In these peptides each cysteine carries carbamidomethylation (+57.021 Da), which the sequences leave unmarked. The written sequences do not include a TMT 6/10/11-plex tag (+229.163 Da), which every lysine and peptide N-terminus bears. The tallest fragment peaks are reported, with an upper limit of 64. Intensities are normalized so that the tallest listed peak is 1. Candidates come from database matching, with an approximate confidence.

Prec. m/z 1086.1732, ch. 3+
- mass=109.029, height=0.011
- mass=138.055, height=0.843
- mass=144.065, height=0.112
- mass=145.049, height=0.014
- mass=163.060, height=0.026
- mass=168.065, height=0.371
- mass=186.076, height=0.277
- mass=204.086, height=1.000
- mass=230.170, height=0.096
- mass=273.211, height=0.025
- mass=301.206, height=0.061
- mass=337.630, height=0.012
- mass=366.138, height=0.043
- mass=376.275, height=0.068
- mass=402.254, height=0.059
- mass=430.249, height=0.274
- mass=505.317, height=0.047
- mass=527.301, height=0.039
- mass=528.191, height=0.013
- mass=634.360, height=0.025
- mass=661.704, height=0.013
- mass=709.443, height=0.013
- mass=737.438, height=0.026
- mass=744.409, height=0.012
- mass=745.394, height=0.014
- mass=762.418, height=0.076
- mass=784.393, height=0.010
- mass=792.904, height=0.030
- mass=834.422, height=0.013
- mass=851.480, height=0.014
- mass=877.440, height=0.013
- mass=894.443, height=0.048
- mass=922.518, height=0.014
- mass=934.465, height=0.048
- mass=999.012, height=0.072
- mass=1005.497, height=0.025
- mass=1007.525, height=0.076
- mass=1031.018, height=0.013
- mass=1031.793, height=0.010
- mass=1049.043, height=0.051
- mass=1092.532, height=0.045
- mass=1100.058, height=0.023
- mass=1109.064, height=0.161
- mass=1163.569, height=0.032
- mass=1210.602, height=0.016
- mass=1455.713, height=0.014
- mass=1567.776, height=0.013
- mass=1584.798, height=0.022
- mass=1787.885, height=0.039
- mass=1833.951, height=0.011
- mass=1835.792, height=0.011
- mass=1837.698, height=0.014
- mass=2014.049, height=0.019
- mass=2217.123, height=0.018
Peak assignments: 204.086 ox HexNAc | 138.055 ox HexNAc fragment | 168.065 ox HexNAc-2H2O | 186.076 ox HexNAc-H2O | 430.249 b2 | 1109.064 Y1++ | 144.065 ox HexNAc fragment | 230.170 whole tag | 762.418 y4 | 1007.525 Y0++ | 376.275 y1 | 301.206 b1 | 402.254 a2 | 934.465 y6 | 505.317 y2 | 1092.532 y8 | 366.138 ox HexHexNAc | 527.301 b3 | 1163.569 y9 | 792.904 y13++ | 737.438 b5 | 1005.497 y7 | 634.360 y3 | 273.211 a1 | 1584.798 y13 | 2014.049 Y0 | 2217.123 Y1 | 1210.602 Y2++ | 851.480 b6 | 922.518 b7 | 745.394 y4-NH3 | 709.443 a5 | 877.440 y5 | 1567.776 y13-NH3 | 528.191 ox Hex2HexNAc | 744.409 y4-H2O | 784.393 y13-NH3++
Possible identities:
1) AEPPLNASAGDQEEK plus an N-glycan near 1241 Da; its composition is open, taking the precursor as the M+1 isotope peak | 0.90
Precursor neutral mass: 3255.498 Da

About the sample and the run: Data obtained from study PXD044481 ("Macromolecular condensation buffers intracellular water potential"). Derived from Mus musculus. Sample conditions: material: primary lung fibroblasts; tmt channels: control, hypoosmotic, hyperosmotic, low temperature, high temperature (duplicates) mixed in one run. The proteins underwent trypsin digestion. Spectra were acquired by HCD fragmentation; the instrument was Q Exactive.